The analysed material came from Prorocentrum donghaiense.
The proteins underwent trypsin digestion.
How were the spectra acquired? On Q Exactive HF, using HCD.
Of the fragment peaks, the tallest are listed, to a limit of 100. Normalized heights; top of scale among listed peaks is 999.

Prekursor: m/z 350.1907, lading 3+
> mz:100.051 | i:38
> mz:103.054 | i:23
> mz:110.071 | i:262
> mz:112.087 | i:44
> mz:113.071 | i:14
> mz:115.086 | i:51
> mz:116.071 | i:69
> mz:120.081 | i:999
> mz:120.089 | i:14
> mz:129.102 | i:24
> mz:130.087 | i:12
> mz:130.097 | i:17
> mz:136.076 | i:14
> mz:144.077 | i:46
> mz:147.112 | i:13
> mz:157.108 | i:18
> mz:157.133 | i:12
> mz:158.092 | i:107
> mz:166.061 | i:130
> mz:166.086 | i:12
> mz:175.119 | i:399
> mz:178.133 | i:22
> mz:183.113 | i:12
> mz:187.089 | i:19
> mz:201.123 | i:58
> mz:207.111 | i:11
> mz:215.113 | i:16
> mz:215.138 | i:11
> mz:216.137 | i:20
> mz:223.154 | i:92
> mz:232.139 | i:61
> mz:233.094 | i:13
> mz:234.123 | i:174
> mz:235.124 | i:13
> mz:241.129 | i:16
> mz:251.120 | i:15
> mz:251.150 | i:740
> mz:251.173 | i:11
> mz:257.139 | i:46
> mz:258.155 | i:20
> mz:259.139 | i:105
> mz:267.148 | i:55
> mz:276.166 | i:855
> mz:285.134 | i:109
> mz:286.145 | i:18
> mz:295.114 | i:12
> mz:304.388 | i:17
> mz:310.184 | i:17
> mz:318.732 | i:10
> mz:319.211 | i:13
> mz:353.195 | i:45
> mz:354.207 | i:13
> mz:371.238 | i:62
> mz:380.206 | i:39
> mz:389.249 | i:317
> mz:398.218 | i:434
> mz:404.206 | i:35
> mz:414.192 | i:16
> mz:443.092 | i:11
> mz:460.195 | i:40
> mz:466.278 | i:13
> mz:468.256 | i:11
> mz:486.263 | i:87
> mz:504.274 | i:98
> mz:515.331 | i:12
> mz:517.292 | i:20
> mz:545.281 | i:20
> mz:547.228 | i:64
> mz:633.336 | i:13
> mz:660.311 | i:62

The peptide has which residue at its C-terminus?
Arginine (R).

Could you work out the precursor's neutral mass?
1047.550 Da, from (m/z − 1.00728) × 3.

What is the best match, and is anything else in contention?
  LHFFDLTR [99%]

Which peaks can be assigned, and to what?
110.071 imm(H), 112.087 imm(R-17), 120.081 imm(F), 157.108 y_1-18, 158.092 y_1-17, 175.119 y_1, 215.138 int LT, 223.154 a_2, 251.150 b_2, 257.139 int HF-28, 258.155 y_2-18, 259.139 y_2-17, 276.166 y_2, 285.134 int HF, 371.238 y_3-18, 380.206 b_3-18, 389.249 y_3, 398.218 b_3, 486.263 y_4-18, 504.274 y_4, 517.292 a_4, 545.281 b_4, 547.228 int HFFD, 633.336 y_5-18, 660.311 b_5

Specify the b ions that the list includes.
b2, b3, b4 and b5.

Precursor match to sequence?
Referenced to the computed m/z of 350.1907, the error is +0.1 ppm.

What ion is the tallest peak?
Identity of m/z 120.081: imm(F) - the immonium ion of phenylalanine.